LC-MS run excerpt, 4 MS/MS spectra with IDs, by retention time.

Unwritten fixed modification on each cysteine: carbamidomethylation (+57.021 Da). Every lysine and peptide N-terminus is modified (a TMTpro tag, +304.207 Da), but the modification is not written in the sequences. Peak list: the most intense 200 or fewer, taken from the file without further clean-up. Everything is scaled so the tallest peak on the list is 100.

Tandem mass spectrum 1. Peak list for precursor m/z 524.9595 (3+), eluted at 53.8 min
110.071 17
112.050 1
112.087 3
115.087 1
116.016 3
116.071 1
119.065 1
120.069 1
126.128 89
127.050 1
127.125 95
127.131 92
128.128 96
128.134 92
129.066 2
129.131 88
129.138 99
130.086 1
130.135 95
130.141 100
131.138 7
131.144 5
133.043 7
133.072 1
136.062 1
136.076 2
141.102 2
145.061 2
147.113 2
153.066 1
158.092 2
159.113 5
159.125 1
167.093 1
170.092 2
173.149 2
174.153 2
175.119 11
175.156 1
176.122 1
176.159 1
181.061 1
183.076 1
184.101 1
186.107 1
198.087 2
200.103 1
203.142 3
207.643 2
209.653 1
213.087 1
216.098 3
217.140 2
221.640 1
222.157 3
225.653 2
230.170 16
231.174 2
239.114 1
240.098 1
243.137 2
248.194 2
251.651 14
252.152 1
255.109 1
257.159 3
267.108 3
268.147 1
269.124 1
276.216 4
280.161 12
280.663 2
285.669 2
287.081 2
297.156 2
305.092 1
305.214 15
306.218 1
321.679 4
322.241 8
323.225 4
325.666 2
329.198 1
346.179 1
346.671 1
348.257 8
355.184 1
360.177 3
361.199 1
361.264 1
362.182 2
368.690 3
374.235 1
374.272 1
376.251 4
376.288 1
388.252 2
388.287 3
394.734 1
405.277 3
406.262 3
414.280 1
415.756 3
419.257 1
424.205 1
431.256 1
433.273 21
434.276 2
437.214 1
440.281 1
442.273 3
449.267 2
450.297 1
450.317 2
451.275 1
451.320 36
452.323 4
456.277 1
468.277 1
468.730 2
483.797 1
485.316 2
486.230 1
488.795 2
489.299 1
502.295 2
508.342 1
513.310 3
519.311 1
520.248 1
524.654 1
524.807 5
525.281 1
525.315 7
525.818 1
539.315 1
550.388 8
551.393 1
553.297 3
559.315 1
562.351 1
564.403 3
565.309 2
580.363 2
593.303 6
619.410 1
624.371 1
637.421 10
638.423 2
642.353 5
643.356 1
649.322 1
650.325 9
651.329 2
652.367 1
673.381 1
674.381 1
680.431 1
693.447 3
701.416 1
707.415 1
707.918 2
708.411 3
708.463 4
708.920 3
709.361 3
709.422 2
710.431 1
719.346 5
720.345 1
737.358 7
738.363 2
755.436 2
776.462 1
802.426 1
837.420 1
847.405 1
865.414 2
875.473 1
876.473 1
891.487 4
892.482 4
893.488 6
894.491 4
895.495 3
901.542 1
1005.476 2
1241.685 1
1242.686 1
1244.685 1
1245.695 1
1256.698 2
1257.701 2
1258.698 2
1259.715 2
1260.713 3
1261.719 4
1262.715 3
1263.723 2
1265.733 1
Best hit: QCGSQASVK
How sure: firm, 99%
Peak assignments: 126.128 tag reporter; 127.125 tag reporter; 127.131 tag reporter; 128.128 tag reporter; 128.134 tag reporter; 129.131 tag reporter; 129.138 tag reporter; 130.135 tag reporter; 130.141 tag reporter; 131.138 tag reporter; 131.144 tag reporter; 133.043 C(cam) immonium; 287.081 internal-CGS-H2O; 305.092 internal-CGS; 305.214 tag ion; 306.218 tag ion 13C; 405.277 a1; 433.273 b1; 434.276 b1 13C; 451.320 y1; 452.323 y1 13C; 550.388 y2; 551.393 y2 13C; 565.309 a2; 593.303 b2; 619.410 y3-H2O; 637.421 y3; 638.423 y3 13C; 650.325 b3; 651.329 b3 13C; 708.463 y4; 709.361 a4; 719.346 b4-H2O; 720.345 b4-H2O 13C; 737.358 b4; 738.363 b4 13C; 837.420 a5; 847.405 b5-H2O; 865.414 b5; 1005.476 b7-H2O

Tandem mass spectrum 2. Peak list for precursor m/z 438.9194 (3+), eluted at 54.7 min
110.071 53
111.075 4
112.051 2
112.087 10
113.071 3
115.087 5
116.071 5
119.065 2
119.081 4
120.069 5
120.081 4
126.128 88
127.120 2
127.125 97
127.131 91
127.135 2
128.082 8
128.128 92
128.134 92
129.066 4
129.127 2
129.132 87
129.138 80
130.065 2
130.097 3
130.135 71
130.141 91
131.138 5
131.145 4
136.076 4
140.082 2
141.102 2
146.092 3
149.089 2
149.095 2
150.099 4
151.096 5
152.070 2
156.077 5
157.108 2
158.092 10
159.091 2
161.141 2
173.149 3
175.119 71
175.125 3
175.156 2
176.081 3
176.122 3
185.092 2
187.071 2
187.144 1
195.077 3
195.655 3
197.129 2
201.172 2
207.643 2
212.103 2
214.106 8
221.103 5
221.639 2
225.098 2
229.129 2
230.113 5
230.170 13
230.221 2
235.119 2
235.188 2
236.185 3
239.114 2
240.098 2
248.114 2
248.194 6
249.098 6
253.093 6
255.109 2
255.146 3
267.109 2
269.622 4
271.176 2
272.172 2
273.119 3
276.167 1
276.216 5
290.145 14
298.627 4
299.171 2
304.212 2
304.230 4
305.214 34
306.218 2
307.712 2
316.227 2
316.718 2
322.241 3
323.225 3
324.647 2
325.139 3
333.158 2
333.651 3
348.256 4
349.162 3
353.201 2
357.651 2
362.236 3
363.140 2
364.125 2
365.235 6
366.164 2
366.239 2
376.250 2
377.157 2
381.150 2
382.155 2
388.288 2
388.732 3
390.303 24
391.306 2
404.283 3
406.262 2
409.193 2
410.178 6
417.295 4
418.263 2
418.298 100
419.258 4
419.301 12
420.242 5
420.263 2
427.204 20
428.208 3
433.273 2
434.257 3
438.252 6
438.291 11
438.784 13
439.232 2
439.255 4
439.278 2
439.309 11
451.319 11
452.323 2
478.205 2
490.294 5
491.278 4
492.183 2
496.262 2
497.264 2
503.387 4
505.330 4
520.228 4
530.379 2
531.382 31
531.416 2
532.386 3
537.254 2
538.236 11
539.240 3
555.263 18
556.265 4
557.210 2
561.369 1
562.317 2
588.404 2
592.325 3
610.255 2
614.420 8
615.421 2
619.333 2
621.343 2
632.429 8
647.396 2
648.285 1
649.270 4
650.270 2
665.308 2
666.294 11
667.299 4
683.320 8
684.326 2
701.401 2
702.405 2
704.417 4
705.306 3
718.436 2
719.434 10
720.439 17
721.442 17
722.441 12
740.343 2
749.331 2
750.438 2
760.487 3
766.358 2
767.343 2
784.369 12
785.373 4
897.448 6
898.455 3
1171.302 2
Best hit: LITQQHDR
How sure: firm, 99%
Peak assignments: 110.071 H immonium; 111.075 H immonium 13C; 112.087 R-NH3 immonium; 126.128 tag reporter; 127.120 tag reporter; 127.125 tag reporter; 127.131 tag reporter; 127.135 tag reporter; 128.128 tag reporter; 128.134 tag reporter; 129.127 tag reporter; 129.132 tag reporter; 129.138 tag reporter; 130.135 tag reporter; 130.141 tag reporter; 131.138 tag reporter; 131.145 tag reporter; 157.108 y1-H2O; 158.092 y1-NH3; 175.119 y1; 212.103 internal-TQ-H2O; 214.106 y3++; 225.098 internal-HD-CO; 230.113 internal-TQ; 253.093 internal-HD; 269.622 y4-NH3++; 273.119 y2-NH3; 290.145 y2; 305.214 tag ion; 306.218 tag ion 13C; 333.158 y5-H2O++; 333.651 y5-NH3++; 381.150 internal-QHD; 390.303 a1; 391.306 a1 13C; 409.193 y3-H2O; 410.178 y3-NH3; 418.298 b1; 419.301 b1 13C; 427.204 y3; 428.208 y3 13C; 503.387 a2; 531.382 b2; 532.386 b2 13C; 537.254 y4-H2O; 538.236 y4-NH3; 539.240 y4-NH3 13C; 555.263 y4; 556.265 y4 13C; 614.420 b3-H2O; 615.421 b3-H2O 13C; 632.429 b3; 665.308 y5-H2O; 666.294 y5-NH3; 667.299 y5-NH3 13C; 683.320 y5; 684.326 y5 13C; 760.487 b4; 766.358 y6-H2O; 767.343 y6-NH3; 784.369 y6; 785.373 y6 13C; 897.448 y7; 898.455 y7 13C

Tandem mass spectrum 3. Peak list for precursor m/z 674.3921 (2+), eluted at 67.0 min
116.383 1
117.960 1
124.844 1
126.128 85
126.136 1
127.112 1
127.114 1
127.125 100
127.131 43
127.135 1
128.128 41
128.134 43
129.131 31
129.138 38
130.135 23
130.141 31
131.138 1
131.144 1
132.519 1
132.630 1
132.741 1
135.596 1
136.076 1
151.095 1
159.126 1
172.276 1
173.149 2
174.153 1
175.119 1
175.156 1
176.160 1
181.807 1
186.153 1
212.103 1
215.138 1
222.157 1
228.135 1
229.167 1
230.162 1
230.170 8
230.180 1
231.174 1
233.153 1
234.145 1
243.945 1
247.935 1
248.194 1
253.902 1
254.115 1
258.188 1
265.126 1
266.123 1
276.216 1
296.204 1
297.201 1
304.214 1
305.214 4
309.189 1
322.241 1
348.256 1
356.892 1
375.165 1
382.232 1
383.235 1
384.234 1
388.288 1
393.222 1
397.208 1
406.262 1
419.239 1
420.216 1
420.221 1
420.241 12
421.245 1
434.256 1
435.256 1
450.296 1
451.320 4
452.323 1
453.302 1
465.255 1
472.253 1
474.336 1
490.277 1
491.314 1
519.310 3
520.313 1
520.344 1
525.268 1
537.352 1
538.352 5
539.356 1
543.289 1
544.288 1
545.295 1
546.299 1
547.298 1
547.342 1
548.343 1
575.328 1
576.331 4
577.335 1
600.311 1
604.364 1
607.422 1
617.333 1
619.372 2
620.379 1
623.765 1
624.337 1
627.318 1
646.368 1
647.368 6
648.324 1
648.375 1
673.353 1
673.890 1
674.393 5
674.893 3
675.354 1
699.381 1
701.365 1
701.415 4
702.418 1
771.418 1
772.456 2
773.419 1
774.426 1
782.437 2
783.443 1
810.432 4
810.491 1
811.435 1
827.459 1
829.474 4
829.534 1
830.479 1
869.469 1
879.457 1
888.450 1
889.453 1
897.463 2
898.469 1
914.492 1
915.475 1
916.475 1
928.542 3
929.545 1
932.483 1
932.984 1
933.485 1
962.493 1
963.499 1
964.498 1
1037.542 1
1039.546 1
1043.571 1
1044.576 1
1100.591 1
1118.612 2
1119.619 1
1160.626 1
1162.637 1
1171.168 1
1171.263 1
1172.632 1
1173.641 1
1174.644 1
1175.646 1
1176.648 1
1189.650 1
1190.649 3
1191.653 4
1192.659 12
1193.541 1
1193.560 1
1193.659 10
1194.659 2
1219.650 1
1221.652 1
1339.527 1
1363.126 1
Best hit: DVGAYSK
How sure: firm, 99%
Peak assignments: 126.128 tag reporter; 126.136 tag reporter; 127.125 tag reporter; 127.131 tag reporter; 127.135 tag reporter; 128.128 tag reporter; 128.134 tag reporter; 129.131 tag reporter; 129.138 tag reporter; 130.135 tag reporter; 130.141 tag reporter; 131.138 tag reporter; 131.144 tag reporter; 136.076 Y immonium; 228.135 internal-VGA; 305.214 tag ion; 420.241 b1; 421.245 b1 13C; 451.320 y1; 452.323 y1 13C; 491.314 a2; 519.310 b2; 520.313 b2 13C; 520.344 y2-H2O; 538.352 y2; 539.356 y2 13C; 576.331 b3; 577.335 b3 13C; 619.372 a4; 620.379 a4 13C; 647.368 b4; 648.375 b4 13C; 674.393 prec++; 674.893 prec++ 13C; 701.415 y3; 702.418 y3 13C; 772.456 y4; 782.437 a5; 783.443 a5 13C; 810.432 b5; 811.435 b5 13C; 829.474 y5; 830.479 y5 13C; 869.469 a6; 879.457 b6-H2O; 897.463 b6; 898.469 b6 13C; 928.542 y6; 929.545 y6 13C

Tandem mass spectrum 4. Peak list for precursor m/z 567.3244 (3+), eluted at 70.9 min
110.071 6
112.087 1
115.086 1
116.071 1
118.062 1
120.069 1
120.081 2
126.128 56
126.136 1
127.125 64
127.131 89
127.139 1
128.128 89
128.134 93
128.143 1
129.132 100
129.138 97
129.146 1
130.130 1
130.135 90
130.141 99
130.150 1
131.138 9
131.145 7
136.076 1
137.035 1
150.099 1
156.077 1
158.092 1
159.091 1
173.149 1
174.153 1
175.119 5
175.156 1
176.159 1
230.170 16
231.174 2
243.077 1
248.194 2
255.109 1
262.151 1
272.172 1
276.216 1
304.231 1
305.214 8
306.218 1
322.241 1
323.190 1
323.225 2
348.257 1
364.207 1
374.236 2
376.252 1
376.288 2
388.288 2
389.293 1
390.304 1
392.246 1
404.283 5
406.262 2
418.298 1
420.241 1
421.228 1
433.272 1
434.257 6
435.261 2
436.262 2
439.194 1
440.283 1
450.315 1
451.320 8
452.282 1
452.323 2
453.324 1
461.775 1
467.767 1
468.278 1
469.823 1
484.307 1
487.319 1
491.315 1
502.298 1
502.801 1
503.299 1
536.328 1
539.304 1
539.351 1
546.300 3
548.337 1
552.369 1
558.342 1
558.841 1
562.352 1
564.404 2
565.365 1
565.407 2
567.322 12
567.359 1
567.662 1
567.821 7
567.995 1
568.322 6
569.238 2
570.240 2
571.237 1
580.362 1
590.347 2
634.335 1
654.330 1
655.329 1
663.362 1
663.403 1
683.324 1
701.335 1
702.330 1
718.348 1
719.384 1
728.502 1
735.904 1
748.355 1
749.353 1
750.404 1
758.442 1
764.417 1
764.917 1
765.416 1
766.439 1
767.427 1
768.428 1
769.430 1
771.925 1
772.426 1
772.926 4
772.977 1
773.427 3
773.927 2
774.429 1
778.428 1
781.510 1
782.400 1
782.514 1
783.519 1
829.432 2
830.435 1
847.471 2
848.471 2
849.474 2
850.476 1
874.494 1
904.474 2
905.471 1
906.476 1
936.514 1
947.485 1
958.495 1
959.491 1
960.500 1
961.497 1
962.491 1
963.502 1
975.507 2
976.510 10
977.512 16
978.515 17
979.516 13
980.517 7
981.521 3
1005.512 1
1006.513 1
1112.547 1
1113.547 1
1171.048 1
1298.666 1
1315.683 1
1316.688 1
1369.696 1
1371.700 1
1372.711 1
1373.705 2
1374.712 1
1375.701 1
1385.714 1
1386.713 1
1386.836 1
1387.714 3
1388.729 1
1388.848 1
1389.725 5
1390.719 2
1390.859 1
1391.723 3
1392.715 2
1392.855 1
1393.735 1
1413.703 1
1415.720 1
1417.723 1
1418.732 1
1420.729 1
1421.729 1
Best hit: SVTADRWEK
How sure: good, 90%
Peak assignments: 112.087 R-NH3 immonium; 126.128 tag reporter; 126.136 tag reporter; 127.125 tag reporter; 127.131 tag reporter; 127.139 tag reporter; 128.128 tag reporter; 128.134 tag reporter; 128.143 tag reporter; 129.132 tag reporter; 129.138 tag reporter; 130.130 tag reporter; 130.135 tag reporter; 130.141 tag reporter; 131.138 tag reporter; 131.145 tag reporter; 159.091 W immonium; 305.214 tag ion; 306.218 tag ion 13C; 392.246 b1; 451.320 y1; 452.323 y1 13C; 453.324 y1 13C2; 461.775 y4++; 467.767 b6++; 491.315 b2; 546.300 y6-NH3++; 562.352 y2-H2O; 567.322 prec+++; 567.662 prec+++ 13C; 567.995 prec+++ 13C2; 580.362 y2; 663.403 b4; 766.439 y3; 778.428 b5

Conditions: Taxonomy: Homo sapiens. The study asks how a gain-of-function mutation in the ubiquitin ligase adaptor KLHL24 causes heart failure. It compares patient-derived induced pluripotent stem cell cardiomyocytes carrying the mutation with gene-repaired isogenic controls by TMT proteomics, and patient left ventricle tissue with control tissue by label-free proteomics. Digestion was done with trypsin. MS/MS on Orbitrap Exploris 480, fragmentation by HCD.